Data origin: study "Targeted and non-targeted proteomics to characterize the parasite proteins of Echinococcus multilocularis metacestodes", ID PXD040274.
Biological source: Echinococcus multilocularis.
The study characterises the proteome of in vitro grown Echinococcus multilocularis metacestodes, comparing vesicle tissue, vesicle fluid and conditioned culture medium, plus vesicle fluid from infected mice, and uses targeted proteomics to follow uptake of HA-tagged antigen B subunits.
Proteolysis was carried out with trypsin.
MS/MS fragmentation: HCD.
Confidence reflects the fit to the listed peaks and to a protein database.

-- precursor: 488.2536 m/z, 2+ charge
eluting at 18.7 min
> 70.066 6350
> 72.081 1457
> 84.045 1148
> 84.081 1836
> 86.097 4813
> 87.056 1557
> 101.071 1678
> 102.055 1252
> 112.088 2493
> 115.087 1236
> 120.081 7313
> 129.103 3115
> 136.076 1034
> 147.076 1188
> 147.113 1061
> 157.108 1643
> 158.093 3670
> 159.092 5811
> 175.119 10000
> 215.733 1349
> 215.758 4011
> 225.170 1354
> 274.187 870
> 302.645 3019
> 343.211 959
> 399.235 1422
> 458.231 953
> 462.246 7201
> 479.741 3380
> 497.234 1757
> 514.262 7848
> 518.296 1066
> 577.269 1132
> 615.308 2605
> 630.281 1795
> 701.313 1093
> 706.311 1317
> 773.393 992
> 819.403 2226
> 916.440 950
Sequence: RLEDTWR
Probability correct: 99%
Modified residues: none | Calculated mass: 974.4934 Da | Error: -0.7 ppm | Explained intensity: 56% | Bonds covered: 6 of 6 | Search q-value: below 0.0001 | Species: Echinococcus multilocularis | Observed mass: 974.493 Da | Order not shown by the fragments: none
Peak identities: y1 175.119 | y3 462.246 | y4 577.269 | y5 706.311 | y6 819.403 | b3 399.235 | b4 514.262 | b5 615.308 | y1-H2O 157.108 | y1-NH3 158.093 | b4-NH3 497.234 | precursor-NH3²⁺ 479.741 | imm. E-H2O 84.045 | imm. L/I 86.097 | imm. E 102.055 | imm. R-NH3 112.088 | imm. W 159.092